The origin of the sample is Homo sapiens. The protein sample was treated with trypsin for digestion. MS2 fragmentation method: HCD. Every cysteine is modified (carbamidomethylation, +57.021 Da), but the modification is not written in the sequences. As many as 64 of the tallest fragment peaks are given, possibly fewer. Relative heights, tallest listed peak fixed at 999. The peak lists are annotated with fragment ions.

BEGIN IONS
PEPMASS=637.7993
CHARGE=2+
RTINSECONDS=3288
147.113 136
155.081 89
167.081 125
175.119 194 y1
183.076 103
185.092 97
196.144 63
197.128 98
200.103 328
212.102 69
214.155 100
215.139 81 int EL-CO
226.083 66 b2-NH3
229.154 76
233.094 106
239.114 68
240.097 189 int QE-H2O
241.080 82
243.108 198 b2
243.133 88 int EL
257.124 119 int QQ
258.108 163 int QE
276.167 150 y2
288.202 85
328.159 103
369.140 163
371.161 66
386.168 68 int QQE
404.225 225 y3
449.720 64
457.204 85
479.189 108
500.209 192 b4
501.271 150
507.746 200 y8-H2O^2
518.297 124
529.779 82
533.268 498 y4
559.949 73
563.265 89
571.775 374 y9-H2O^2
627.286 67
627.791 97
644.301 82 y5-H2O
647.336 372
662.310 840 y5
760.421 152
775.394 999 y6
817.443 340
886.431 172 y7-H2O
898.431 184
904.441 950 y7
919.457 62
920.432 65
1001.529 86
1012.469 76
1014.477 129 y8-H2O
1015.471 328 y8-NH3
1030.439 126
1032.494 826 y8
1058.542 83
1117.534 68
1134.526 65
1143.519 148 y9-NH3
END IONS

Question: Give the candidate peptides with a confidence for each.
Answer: (+43.01)-AQQELEEQTR [confident, 99%]

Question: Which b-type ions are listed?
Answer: b2 and b4.

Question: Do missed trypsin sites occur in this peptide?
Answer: None were missed.

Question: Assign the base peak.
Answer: The peak at m/z 775.394 is the ion y6, which here means the last 6 residues (LEEQTR), charge 1+.